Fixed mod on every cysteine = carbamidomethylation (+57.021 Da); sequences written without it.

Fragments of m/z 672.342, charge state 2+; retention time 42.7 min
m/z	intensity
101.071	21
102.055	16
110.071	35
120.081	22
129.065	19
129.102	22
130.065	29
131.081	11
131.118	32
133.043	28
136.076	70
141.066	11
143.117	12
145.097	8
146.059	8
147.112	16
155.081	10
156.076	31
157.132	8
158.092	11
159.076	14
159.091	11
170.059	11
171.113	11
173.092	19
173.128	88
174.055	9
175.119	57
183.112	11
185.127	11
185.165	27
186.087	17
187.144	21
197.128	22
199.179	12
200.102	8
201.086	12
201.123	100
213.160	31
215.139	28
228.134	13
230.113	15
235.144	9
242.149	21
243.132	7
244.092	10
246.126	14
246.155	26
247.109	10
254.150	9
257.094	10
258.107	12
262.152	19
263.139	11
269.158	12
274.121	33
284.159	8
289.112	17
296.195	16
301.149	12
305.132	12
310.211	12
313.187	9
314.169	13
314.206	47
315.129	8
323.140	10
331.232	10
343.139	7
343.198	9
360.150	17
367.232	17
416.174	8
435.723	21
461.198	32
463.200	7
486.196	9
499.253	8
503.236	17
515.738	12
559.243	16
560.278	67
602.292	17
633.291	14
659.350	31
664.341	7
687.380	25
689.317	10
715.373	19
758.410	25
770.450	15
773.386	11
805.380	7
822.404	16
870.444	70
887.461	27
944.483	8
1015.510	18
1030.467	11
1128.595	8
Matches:
- SIICPGYNAVLH (prob. 0.99)
PTMs: only the fixed ones | Chemical formula: C60H94N16O17S | Bonds covered: 6 of 11 | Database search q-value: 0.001 | Neutral mass: 1342.669 Da | Termini: one end was not made by the enzyme
Marked peaks:
110.07 → H immonium
133.04 → C(cam) immonium
136.08 → Y immonium
156.08 → y1
173.13 → a2
183.11 → b2-18
201.12 → b2
269.16 → y2
296.20 → b3-18
314.21 → b3
435.72 → y8(2+)
515.74 → y9(2+)
602.29 → internal PGYNAV
773.39 → y7
870.44 → y8
1030.47 → y9

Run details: The biological source of the sample is Homo sapiens. Sample conditions: strain: SH-SY5Y; material: cells; genotype: TurboID-TDP43 C244A mutant; extract: streptavidin pull-down. Protease used: trypsin. MS instrument: Q Exactive | fragmentation: HCD.